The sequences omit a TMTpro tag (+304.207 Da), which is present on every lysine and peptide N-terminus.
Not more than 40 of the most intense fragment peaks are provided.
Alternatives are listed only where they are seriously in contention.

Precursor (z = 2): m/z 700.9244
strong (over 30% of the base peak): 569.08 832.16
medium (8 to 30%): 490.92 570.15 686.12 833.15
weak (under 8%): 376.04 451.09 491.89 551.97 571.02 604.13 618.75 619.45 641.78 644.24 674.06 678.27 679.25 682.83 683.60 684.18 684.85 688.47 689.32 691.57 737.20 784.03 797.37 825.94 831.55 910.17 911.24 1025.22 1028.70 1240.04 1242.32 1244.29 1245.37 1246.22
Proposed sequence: ADILDPALLR
Confidence: 0.95
Modifications: only the fixed ones
Calculated mass: 1399.8360 Da
Cleavages seen: 5 of 9
Identified fragments: {"y5": 569.08, "b5": 832.16, "y5 isotope": 570.15, "b5 isotope": 833.15, "b2": 490.92, "b3": 604.13, "y8": 910.17, "y5-NH3": 551.97, "y7": 797.37, "y6": 684.18, "b1": 376.04, "b2 isotope": 491.89}

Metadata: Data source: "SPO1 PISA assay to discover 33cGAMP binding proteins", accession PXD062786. The sample material stems from Bacillus phage SPO1. The proteins underwent trypsin digestion. Tandem mass spectra were obtained on Orbitrap Eclipse by means of CID fragmentation. Fragment masses are of low resolution, good to about 0.5 m/z.